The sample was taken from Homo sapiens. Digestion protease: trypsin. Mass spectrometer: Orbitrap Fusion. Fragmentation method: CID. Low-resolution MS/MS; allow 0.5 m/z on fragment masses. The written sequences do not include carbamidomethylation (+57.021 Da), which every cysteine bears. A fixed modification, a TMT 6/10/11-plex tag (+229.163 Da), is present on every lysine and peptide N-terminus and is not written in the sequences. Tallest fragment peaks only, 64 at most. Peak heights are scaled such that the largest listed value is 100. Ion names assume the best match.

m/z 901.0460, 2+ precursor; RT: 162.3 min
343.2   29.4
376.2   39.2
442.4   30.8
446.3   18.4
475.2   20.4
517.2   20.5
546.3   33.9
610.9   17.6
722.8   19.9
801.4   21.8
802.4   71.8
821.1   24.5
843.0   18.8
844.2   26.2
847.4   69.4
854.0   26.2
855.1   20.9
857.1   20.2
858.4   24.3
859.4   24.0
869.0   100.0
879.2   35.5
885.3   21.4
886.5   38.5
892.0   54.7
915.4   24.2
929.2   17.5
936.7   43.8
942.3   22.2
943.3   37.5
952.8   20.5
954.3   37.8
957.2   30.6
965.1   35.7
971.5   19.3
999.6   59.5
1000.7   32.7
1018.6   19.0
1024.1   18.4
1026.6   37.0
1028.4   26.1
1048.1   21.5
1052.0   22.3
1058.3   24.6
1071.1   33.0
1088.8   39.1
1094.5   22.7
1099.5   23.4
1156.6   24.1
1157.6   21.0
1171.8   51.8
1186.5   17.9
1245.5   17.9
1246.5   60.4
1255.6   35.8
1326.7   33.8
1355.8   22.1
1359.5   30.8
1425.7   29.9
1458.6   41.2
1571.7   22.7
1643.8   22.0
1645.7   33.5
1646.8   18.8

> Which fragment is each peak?
y1 +K: 376.2
y2 +V: 475.2
y3 +A: 546.3
y6 +LQV: 886.5
y7 +I: 999.6
y9 +GD: 1171.8
y11 +AL: 1355.8
b2 +SE: 446.3
b3 +A: 517.2
b6 +LGD: 802.4
b7 +I: 915.4
b8 +L: 1028.4
b9 +Q: 1156.6
b10 +V: 1255.6
b11 +A: 1326.7
b12 +V: 1425.7
precursor-H2O++: 892.0
y7 isotope: 1000.7
b9 isotope: 1157.6

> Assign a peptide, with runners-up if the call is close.
SEALGDILQVAVK
Certainty: 0.99

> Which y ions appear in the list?
y1, y2, y3, y6, y7, y9 and y11.

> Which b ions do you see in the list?
b2, b3, b6, b7, b8, b9, b10, b11 and b12.